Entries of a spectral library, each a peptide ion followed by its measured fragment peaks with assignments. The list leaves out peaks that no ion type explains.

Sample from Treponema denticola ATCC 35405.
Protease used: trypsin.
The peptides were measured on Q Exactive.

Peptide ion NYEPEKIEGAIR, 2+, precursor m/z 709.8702
{136.076, 43%} [immonium Y]
{158.092, 5%} [y1-NH3]
{175.119, 31%} [y1]
{187.071, 6%} [int EG]
{199.108, 11%} [int EP-CO]
{209.090, 3%} [int EP-H2O]
{227.101, 13%} [int EP]
{240.134, 10%} [int EK-H2O]
{250.119, 82%} [a2]
{258.144, 4%} [int EK]
{261.087, 17%} [b2-NH3]
{265.116, 4%} [int YE-CO]
{278.113, 35%} [b2]
{293.112, 4%} [int YE]
{355.199, 8%} [int PEK]
{389.146, 4%} [b3-H2O]
{390.128, 6%} [b3-NH3]
{393.745, 7%} [y7++]
{407.155, 19%} [b3]
{416.261, 28%} [y4]
{468.282, 4%} [int PEKI]
{506.793, 18%} [y9++]
{545.305, 27%} [y5]
{562.309, 11%} [y10-H2O++]
{597.323, 3%} [int PEKIE]
{658.390, 29%} [y6]
{786.483, 24%} [y7]
{915.528, 12%} [y8]
{995.550, 6%} [y9-NH3]
{1012.578, 100%} [y9]
{1141.620, 14%} [y10]
Conf.: 0.99